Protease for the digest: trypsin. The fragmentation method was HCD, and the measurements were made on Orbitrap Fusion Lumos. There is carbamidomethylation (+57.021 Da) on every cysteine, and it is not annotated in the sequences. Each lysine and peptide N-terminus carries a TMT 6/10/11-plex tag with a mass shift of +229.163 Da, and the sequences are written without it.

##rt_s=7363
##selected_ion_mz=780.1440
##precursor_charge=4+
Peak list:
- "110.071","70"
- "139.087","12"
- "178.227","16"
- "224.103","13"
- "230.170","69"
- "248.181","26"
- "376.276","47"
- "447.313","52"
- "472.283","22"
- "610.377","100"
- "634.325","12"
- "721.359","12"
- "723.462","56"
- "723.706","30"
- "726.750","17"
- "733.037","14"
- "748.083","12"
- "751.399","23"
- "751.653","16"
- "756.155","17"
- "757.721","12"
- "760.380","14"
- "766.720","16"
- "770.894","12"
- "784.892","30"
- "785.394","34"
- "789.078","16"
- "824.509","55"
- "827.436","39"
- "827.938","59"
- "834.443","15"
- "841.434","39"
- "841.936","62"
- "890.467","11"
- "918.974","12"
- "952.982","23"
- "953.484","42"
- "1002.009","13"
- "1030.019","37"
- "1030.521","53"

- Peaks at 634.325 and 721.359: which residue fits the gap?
  The separation is 87.034, consistent with serine (S) at residue mass 87.032.

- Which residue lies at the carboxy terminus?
  Lysine, symbol K.

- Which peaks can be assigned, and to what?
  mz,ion
110.071,H immonium
230.170,intact tag
376.276,y1
447.313,y2
472.283,y6-H2O++
610.377,y3
634.325,b4
721.359,b5
723.462,y4
784.892,b13++
785.394,b13++ M+1
824.509,y5
834.443,b6
841.434,b14++
841.936,b14++ M+1
952.982,b17-H3PO4++
953.484,b17-H3PO4++ M+1
1030.019,b19-H3PO4++
1030.521,b19-H3PO4++ M+1

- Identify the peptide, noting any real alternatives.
  - TSSESIYSRPGSSIPGS[+79.9663]PGHTIYAK | secure, 98%